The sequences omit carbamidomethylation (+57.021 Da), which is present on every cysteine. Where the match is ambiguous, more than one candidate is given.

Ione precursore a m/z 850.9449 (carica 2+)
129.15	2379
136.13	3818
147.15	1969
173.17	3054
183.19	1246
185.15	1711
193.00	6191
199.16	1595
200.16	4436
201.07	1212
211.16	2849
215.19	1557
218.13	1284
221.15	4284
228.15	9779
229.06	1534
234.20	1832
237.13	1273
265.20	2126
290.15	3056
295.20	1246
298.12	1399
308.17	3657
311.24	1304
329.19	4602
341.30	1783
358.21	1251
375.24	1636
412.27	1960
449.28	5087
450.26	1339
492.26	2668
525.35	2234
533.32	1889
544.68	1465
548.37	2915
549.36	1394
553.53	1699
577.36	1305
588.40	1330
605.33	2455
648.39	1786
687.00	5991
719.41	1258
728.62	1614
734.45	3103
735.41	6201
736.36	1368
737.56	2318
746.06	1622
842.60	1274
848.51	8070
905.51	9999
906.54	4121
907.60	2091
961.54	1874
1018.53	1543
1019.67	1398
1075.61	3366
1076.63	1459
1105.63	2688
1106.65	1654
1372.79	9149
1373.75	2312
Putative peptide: NLTPSLNILSDNNASK (confidence 0.99)
Modified residues: none | Molecular formula: C71H121N21O27 | Monoisotopic mass: 1699.8741 Da | Mass error: +0.7 ppm | Bond coverage: 10 of 15 | Source protein: Porin-like protein BU359 (BU359, P57440) | Observed mass: 1699.875 Da | Order not fixed by the main ion series: N1-L2, P4-L6, N12-A14
Peaks accounted for: 147.15 y1; 234.20 y2; 533.32 y5; 648.39 y6; 735.41 y7; 848.51 y8; 961.54 y9; 1075.61 y10; 1372.79 y13; 687.00 y13²⁺; 737.56 y14²⁺; 228.15 b2; 329.19 b3; 129.15 y1-H2O; 728.62 y14-H2O²⁺; 211.16 b2-NH3; 311.24 b3-H2O; 200.16 a2; 736.36 y7 iso1; 1076.63 y10 iso1; 1373.75 y13 iso1

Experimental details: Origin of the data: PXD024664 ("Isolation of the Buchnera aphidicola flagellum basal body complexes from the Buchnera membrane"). Organism(s): Buchnera aphidicola str. APS (Acyrthosiphon pisum). Sample details: strain: APS (symbiont of Acyrthosiphon pisum); material: Buchnera cells isolated from pea aphids; host: Acyrthosiphon pisum line LSR1, 4th instar. Protease used: trypsin. The peptides were measured on Orbitrap Fusion. MS2 resolution: low (0.5 m/z tolerance).